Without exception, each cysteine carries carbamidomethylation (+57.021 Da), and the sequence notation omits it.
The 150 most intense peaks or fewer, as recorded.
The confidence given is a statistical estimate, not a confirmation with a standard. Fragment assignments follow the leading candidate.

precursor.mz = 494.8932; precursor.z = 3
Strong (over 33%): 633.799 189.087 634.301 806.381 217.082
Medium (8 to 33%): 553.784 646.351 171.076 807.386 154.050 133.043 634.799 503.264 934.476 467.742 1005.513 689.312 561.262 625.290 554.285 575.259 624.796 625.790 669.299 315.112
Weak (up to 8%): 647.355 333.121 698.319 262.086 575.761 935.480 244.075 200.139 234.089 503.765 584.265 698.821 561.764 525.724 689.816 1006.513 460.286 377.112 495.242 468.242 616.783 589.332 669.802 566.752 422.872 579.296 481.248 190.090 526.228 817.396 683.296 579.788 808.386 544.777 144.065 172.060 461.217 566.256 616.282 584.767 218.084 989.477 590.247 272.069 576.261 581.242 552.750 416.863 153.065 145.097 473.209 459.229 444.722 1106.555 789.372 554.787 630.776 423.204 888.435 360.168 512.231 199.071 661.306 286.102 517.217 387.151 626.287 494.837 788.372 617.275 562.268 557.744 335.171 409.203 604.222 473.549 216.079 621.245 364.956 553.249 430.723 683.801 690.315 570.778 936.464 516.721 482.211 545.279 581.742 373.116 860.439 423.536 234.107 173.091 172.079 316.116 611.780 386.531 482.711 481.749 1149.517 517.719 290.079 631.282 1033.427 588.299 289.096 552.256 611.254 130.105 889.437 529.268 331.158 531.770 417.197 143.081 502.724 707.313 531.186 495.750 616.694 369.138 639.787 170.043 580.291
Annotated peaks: 460.286 y4, 589.332 y5, 646.351 y6, 806.381 y7, 934.476 y8, 467.742 y8++, 1005.513 y9, 503.264 y9++, 1106.555 y10, 553.784 y10++, 633.799 y11++, 422.872 y11+++, 698.319 y12++, 217.082 b2, 377.112 b3, 590.247 b10++, 683.296 b12++, 788.372 y7-H2O, 459.229 y8-NH3++, 544.777 y10-H2O++, 624.796 y11-H2O++, 625.290 y11-NH3++, 689.312 y12-H2O++, 199.071 b2-H2O, 531.186 b5-H2O, 581.242 b10-H2O++, 189.087 a2, 145.097 internal TA-CO, 173.091 internal TA, 200.139 internal AK, 234.089 internal CT-CO, 244.075 internal CT-H2O, 262.086 internal CT, 272.069 internal EC-H2O, 290.079 internal EC, 315.112 internal CTA-H2O, 333.121 internal CTA, 360.168 internal AKC, 461.217 internal CTAK, 133.043 imm(C(cam)), 190.090 a2 isotope, 218.084 b2 isotope, 316.116 internal CTA-H2O isotope, 423.204 y11+++ isotope, 423.536 y11+++ 2nd isotope, 468.242 y8++ isotope, 503.765 y9++ isotope, 545.279 y10-H2O++ isotope, 554.285 y10++ isotope, 554.787 y10++ 2nd isotope, 581.742 b10-H2O++ isotope, 625.790 y11-NH3++ isotope, 626.287 y11-NH3++ 2nd isotope, 634.301 y11++ isotope, 634.799 y11++ 2nd isotope, 647.355 y6 isotope, 683.801 b12++ isotope, 689.816 y12-H2O++ isotope, 690.315 y12-H2O++ 2nd isotope, 698.821 y12++ isotope, 807.386 y7 isotope, 808.386 y7 2nd isotope, 935.480 y8 isotope, 1006.513 y9 isotope
Top candidate: SECTAKCGERSVV, very high, 99%
Modified residues: only the fixed ones
Formula: C57H99N19O23S2
Monoisotopic mass: 1481.6603 Da
Error: -1.7 ppm
Explained intensity: 75%
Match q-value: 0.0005
Source protein: ADAMTS-like protein 2 (Adamtsl2, Q7TSK7)
Protein positions: 701-713
Neutral mass: 1481.658 Da
Peptide ends: one end was not made by the enzyme
Order not shown by the fragments: S11-V12

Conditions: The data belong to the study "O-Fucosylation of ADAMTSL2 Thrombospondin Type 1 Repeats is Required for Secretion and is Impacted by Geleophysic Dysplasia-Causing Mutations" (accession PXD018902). The specimen is from Mus musculus. enzyme=chymotrypsin. The mass spectrometer used was Q Exactive, with HCD as the fragmentation method.